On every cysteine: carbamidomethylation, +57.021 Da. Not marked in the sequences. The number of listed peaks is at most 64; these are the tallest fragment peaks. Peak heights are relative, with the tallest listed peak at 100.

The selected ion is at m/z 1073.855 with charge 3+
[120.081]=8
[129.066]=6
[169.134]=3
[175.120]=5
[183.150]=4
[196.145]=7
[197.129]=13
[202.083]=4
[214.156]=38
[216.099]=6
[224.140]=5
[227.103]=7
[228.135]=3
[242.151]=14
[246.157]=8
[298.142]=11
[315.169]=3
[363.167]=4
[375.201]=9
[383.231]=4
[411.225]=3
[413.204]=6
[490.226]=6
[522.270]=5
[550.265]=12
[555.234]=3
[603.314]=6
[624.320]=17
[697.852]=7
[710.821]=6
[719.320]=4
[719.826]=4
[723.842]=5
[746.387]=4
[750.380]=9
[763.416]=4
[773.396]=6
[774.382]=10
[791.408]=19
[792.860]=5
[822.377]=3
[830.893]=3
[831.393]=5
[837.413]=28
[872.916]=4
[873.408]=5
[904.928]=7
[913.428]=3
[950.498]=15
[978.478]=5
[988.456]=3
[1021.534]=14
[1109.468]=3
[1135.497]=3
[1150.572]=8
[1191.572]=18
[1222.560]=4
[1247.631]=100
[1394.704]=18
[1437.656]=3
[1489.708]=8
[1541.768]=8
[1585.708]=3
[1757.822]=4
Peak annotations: 175.12: y1+ | 246.16: y2+ | 375.20: y3+ | 490.23: y4+ | 603.31: y5+ | 750.38: y6+ | 837.41: y7+ | 950.50: y8+ | 1021.53: y9+ | 1150.57: y10+ | 1247.63: y11+ | 624.32: y11++ | 1394.70: y12+ | 697.85: y12++ | 1541.77: y13+ | 913.43: b15++ | 723.84: b12-NH3++ | 830.89: b14-H2O++ | 216.10: SQ internal | 227.10: PE internal | 228.14: NL internal | 298.14: PEA internal | 315.17: NLS internal | 363.17: SQF internal | 411.23: PEAI internal | 413.20: PISD internal | 550.27: PISDH internal | 120.08: immonium F | 831.39: b14-H2O++ isotope
Proposed peptide: [Carbamyl]-Q[Deamidated]IPISDHWSQNLSQFFPEAISFIDEAR (confidence 0.35); alternatively [Carbamyl]-QIPISDHWSQN[Deamidated]LSQFFPEAISFIDEAR (confidence 0.30); alternatively [Carbamyl]-QIPISDHWSQNLSQ[Deamidated]FFPEAISFIDEAR (confidence 0.20); alternatively [Carbamyl]-QIPISDHWSQ[Deamidated]NLSQFFPEAISFIDEAR (confidence 0.15)
The fragments leave the site open.
Precursor neutral mass: 3218.543 Da

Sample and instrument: Derived from Homo sapiens. Protein cleavage by trypsin. The fragments were produced by HCD.